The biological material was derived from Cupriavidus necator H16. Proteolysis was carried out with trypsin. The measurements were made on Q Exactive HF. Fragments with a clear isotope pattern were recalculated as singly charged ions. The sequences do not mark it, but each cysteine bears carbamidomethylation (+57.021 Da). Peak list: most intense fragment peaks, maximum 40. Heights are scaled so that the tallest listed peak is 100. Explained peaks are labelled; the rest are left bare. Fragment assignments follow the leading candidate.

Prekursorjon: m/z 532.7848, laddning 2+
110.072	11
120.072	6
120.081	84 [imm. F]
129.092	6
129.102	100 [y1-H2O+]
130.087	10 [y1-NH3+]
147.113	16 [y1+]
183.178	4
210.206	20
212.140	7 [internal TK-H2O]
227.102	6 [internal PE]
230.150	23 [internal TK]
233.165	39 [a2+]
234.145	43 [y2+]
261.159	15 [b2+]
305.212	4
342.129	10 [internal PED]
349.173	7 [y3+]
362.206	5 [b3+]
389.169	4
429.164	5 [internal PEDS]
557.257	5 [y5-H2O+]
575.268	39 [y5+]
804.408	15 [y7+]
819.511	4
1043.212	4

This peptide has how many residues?
9 amino acid residues.

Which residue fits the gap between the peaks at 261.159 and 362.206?
Measured gap 101.047 versus residue mass 101.048: a match to threonine (T).

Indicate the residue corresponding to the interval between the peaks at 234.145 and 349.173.
The residue mass of aspartate (D) is 115.027, which matches the gap of 115.028.

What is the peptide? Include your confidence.
LFTKPEDSK (confidence 0.99)

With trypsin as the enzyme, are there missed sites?
No.

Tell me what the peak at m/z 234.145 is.
Ion: y2+. m/z: 234.145. Corresponds to the last 2 residues (SK), charge 1+.

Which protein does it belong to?
Outer membrane protein assembly factor BamC (bamC, Q0KCC5), residues 355 to 363.